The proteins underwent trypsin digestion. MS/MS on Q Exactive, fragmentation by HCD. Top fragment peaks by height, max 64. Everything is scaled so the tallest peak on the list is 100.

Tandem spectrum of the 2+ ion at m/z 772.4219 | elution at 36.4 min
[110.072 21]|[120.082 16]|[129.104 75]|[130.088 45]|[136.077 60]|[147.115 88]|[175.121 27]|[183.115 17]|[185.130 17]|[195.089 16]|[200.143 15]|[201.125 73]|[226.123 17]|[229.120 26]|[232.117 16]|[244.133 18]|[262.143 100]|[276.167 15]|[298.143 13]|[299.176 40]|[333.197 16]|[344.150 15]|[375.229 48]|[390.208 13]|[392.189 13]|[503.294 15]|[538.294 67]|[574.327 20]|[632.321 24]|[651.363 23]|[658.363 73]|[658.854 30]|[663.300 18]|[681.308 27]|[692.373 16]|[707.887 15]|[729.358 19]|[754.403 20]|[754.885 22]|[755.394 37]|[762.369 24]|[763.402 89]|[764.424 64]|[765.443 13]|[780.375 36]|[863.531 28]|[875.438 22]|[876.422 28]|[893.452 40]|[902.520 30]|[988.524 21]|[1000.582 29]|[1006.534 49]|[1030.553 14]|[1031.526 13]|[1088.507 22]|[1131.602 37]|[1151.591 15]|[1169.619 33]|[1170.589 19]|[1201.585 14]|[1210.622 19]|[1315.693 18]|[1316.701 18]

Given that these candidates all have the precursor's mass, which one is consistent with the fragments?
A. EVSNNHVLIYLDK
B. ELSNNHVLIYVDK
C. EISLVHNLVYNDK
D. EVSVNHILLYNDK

The peptide is EVSNNHVLIYLDK (A). Ion types: b and y; matched: 15 for A, 3 for B, 4 for C and 8 for D.

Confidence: high
Peak assignments:
ion	m/z
Imm-H	110.072
y1-H2O	129.104
y1-NH3	130.088
Imm-Y	136.077
y1	147.115
a2	201.125
b2	229.120
y2-H2O	244.133
y2	262.143
b3-H2O	298.143
y3	375.229
int. YLD	392.189
y4	538.294
y5	651.363
y11^2+	658.363
b6-H2O	663.300
b6	681.308
y12^2+	707.887
b7-H2O	762.369
parent-H2O^2+	763.402
b7	780.375
y7	863.531
b8-H2O	875.438
b8-NH3	876.422
b8	893.452
b9-H2O	988.524
y8	1000.582
b9	1006.534
b10-H2O	1151.591
b10	1169.619
y11	1315.693
y11 M+1	1316.701